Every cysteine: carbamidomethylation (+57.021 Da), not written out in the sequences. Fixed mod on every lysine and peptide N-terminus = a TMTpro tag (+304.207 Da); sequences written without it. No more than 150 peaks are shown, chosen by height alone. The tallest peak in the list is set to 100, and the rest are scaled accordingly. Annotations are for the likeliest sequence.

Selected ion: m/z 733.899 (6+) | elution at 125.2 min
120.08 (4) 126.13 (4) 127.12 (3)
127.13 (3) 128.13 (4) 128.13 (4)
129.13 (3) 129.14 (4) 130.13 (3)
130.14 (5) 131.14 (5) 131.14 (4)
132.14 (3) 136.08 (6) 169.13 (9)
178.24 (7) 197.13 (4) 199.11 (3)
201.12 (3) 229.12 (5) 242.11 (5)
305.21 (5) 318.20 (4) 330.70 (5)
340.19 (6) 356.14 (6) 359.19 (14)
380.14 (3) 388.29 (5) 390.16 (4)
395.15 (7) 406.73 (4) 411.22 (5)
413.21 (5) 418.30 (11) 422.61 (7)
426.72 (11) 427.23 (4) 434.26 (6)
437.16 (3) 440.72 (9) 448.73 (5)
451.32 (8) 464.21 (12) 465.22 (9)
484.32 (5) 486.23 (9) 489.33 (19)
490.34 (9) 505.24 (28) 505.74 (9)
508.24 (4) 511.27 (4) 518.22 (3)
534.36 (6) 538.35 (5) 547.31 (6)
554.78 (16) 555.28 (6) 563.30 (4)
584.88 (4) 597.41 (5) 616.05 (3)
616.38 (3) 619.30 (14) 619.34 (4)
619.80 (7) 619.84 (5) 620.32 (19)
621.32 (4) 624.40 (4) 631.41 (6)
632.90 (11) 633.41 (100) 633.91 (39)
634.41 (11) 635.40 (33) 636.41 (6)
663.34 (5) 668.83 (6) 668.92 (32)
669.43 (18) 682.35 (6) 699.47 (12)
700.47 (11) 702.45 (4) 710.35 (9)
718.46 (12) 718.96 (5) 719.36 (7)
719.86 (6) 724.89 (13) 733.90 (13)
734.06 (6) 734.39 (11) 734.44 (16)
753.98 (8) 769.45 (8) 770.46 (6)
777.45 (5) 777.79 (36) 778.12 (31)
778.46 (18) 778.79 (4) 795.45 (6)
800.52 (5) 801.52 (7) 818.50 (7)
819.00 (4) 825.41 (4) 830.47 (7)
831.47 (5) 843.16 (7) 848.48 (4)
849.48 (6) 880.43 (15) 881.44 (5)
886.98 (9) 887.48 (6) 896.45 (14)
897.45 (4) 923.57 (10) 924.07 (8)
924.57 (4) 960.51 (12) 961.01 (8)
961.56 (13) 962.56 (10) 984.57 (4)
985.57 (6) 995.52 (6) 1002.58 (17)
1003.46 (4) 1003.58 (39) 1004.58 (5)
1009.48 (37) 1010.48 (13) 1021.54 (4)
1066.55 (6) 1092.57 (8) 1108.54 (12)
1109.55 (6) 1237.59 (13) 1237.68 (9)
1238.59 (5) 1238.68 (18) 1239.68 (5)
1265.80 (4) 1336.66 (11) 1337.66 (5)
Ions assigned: 120.08 -> immonium F; 126.13 -> reporter; 127.12 -> reporter; 127.13 -> reporter; 128.13 -> reporter; 128.13 -> reporter; 129.13 -> reporter; 129.14 -> reporter; 130.13 -> reporter; 130.14 -> reporter; 131.14 -> reporter; 131.14 -> reporter; 132.14 -> reporter; 136.08 -> immonium Y; 169.13 -> internal-VP-28; 197.13 -> internal-VP; 199.11 -> internal-PT; 201.12 -> internal-VT; 229.12 -> internal-EV; 242.11 -> internal-PGS; 305.21 -> whole tag; 318.20 -> y(3)^2; 340.19 -> internal-PLE; 380.14 -> internal-TYD; 390.16 -> internal-PYE; 411.22 -> internal-PLEA; 422.61 -> y(6)^3; 434.26 -> b(1); 437.16 -> internal-TYDG; 451.32 -> y(1); 486.23 -> internal-PGSPF; 534.36 -> y(4)^2; 538.35 -> y(2); 563.30 -> b(2); 584.88 -> y(5)^2; 616.05 -> y(12)^3; 616.38 -> y(12)^3 M+1; 620.32 -> b(3); 621.32 -> b(3) M+1; 624.40 -> y(6)-18^2; 631.41 -> internal-PTK; 633.41 -> y(6)^2; 633.91 -> y(6)^2 M+1; 634.41 -> y(6)^2 M+2; 635.40 -> y(3); 636.41 -> y(3) M+1; 668.92 -> y(7)^2; 669.43 -> y(7)^2 M+1; 702.45 -> internal-APTK; 718.46 -> y(8)^2; 718.96 -> y(8)^2 M+1; 733.90 -> parent^6; 734.06 -> parent^6 M+1; 753.98 -> y(9)^2; 777.79 -> y(17)^3; 778.12 -> y(17)^3 M+1; 778.46 -> y(17)^3 M+2; 778.79 -> y(17)^3 M+3; 818.50 -> y(10)^2; 819.00 -> y(10)^2 M+1; 843.16 -> y(19)^3; 880.43 -> b(5); 881.44 -> b(5) M+1; 923.57 -> y(12)^2; 924.07 -> y(12)^2 M+1; 924.57 -> y(12)^2 M+2; 1009.48 -> b(6); 1010.48 -> b(6) M+1; 1108.54 -> b(7); 1109.55 -> b(7) M+1; 1237.59 -> b(8); 1238.59 -> b(8) M+1; 1265.80 -> y(6); 1336.66 -> b(9); 1337.66 -> b(9) M+1
Rank 1: EEGPYEVEVTYDGVPVPGSPFPLEAVAPTKPSK (confidence 99%)
Formula: C184[13C]21H316N38[15N]6O61; Monoisotopic mass: 4397.3504 Da; Intensity explained: 54%; Backbone bonds with an ion: 21 of 32; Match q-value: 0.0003; Protein match: Filamin-A (FLNA, P21333); Protein's organism: Homo sapiens; Order taken from the database: P4-Y5, T10-V14, P15-V16, P17-F21, P22-L23

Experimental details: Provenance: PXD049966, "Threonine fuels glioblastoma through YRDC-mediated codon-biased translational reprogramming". Species sampled: Homo sapiens. Sample conditions: strain: GSC456; material: glioblastoma stem cells; health: glioblastoma; fraction: 04. Enzyme: trypsin. For these measurements the instrument was Orbitrap Fusion Lumos and fragmentation was done by HCD.